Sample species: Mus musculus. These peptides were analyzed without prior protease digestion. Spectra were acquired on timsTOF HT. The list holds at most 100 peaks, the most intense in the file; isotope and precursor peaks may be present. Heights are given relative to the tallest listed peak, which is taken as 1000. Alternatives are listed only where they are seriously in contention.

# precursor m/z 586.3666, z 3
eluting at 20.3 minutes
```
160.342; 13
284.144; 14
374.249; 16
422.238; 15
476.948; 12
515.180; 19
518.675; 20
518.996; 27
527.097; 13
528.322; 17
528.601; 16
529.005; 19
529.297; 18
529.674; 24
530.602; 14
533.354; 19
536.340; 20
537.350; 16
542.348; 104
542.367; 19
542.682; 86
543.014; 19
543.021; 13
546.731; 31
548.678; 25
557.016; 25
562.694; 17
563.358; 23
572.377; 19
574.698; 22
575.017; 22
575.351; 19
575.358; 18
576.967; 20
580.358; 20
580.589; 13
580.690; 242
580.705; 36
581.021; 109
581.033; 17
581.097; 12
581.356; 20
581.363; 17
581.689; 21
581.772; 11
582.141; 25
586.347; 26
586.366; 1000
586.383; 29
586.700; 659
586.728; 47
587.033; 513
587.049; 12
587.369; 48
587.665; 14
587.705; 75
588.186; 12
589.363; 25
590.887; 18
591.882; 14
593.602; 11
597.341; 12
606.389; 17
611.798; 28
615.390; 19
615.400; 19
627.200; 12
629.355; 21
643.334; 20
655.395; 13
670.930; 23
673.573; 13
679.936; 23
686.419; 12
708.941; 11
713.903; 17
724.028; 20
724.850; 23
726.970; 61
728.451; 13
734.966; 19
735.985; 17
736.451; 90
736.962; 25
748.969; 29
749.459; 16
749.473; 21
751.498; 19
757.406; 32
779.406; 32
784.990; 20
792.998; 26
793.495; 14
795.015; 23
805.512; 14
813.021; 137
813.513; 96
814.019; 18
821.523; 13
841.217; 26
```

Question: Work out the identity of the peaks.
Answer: 528.322 -> b9^2+, 529.005 -> y13^3+, 529.297 -> b5, 580.358 -> parent-H2O^3+, 580.690 -> parent-NH3^3+, 581.021 -> parent-NH3^3+ 13C, 581.356 -> parent-NH3^3+ 13C2, 581.689 -> parent-NH3^3+ 13C3, 586.366 -> parent^3+, 586.700 -> parent^3+ 13C, 587.033 -> parent^3+ 13C2, 587.369 -> parent^3+ 13C3, 589.363 -> y5, 606.389 -> y10-NH3^2+, 736.451 -> y12^2+, 748.969 -> b13^2+, 749.473 -> b13^2+ 13C, 792.998 -> y13^2+, 793.495 -> y13^2+ 13C, 813.021 -> b14^2+

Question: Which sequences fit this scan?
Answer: ATLKDITRRLKSIKN
Assignment confidence: 99%
Alternative assignments: none